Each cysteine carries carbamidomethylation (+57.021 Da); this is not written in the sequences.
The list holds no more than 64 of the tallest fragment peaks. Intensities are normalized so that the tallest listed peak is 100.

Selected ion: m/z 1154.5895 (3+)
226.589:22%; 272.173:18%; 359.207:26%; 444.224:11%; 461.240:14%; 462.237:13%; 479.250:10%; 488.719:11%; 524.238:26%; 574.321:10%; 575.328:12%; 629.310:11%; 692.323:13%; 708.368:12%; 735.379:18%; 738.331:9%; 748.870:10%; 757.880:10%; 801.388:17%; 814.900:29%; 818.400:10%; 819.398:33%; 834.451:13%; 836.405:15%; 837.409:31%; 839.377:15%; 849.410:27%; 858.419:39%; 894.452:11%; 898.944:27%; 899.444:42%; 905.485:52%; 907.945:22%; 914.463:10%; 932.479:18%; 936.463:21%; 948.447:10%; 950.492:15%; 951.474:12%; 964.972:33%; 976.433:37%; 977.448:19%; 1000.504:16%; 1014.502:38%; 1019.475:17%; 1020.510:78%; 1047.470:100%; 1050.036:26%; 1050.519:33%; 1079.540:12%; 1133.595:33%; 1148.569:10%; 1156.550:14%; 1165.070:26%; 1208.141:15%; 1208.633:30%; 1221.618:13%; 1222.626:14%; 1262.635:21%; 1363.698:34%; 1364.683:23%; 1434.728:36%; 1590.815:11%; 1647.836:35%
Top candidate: RSAEYMTHAPLGSLNSVGGVATEIN(+0.98)AVNYVSPR
Conf.: secure, 99%
Alternatives: none
Modified residues: deamidation on N25 | Calculated monoisotopic mass: 3460.7045 Da | Explained intensity: 73% | Backbone bonds with an ion: 22 of 32 | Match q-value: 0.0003 | From protein: Photosystem II CP43 reaction center protein (psbC, P56778) | Protein positions: 391-423 | Order not shown by the fragments: R1-E4, Y5-M6, P10-L11, G12-L14, N28-V30, P32-R33
Assignments:
- 272.173: y2
- 359.207: y3
- 735.379: y6
- 834.451: y7
- 905.485: y8
- 1020.510: y9
- 1133.595: y10
- 1262.635: y11
- 1363.698: y12
- 1434.728: y13
- 1590.815: y15
- 1647.836: y16
- 1208.141: y24²⁺
- 444.224: b4
- 738.331: b6
- 839.377: b7
- 976.433: b8
- 488.719: b8²⁺
- 1047.470: b9
- 524.238: b9²⁺
- 629.310: b11²⁺
- 757.880: b14²⁺
- 814.900: b15²⁺
- 858.419: b16²⁺
- 907.945: b17²⁺
- 936.463: b18²⁺
- 964.972: b19²⁺
- 1014.502: b20²⁺
- 1050.036: b21²⁺
- 1165.070: b23²⁺
- 1221.618: b24²⁺
- 692.323: b13-H2O²⁺
- 748.870: b14-H2O²⁺
- 849.410: b16-H2O²⁺
- 898.944: b17-H2O²⁺
- 899.444: b17-NH3²⁺
- 1156.550: b23-NH3²⁺
- 1019.475: a9
- 1148.569: parent-H2O³⁺
- 1208.633: y24²⁺ 13C

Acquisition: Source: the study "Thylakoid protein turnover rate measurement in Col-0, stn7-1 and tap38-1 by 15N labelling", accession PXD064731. Biological source: Arabidopsis thaliana. The study asks how state transitions affect thylakoid protein turnover in Arabidopsis. In vivo 15N labelling was used to measure turnover rates in wild type Col-0 and in stn7-1 and tap38-1 knockout mutants, which are locked in State I and State II respectively. Only two wild-type runs, at labelling time points T0 and T1, are present here. Protease: trypsin. Data were collected with HCD fragmentation on Orbitrap Exploris 240.